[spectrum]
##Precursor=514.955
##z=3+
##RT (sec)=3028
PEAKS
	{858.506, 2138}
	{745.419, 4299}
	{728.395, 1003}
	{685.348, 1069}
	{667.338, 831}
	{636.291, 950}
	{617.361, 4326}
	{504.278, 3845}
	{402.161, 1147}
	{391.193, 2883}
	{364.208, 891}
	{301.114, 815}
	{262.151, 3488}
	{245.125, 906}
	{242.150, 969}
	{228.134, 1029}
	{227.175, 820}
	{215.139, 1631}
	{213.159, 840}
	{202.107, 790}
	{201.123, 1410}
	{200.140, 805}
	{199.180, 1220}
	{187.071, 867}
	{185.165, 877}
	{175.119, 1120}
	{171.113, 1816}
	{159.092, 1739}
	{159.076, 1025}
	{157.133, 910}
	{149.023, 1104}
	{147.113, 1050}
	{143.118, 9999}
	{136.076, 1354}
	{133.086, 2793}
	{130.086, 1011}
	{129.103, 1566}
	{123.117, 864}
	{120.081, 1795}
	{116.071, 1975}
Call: GITGENLLQILESR (prob. 99%)
PTMs: none
Elemental formula: C66H115N19O23
Residues whose order the peaks leave open: G1-I2, T3-L7
Ions assigned:
y1: 175.119
y2: 262.151
y3: 391.193
y4: 504.278
y5: 617.361
y6: 745.419
y7: 858.506
b2: 171.113
b7: 685.348
y2-NH3: 245.125
y6-NH3: 728.395
y6-H2O 2+: 364.208
b7-H2O: 667.338
a2: 143.118
int TG: 159.076
int GE: 187.071
int LL-CO: 199.180
int NL-CO: 200.140
int IT: 215.139
int LL: 227.175
int NL: 228.134
int LQ: 242.150
int GEN: 301.114
int TGEN: 402.161

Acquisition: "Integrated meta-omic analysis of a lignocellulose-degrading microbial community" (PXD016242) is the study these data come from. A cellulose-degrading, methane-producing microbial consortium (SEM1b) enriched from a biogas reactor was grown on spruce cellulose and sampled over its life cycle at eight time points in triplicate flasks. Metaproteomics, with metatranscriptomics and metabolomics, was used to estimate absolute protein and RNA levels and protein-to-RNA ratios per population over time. Digestion was done with trypsin. Spectra were recorded on Q Exactive using HCD fragmentation.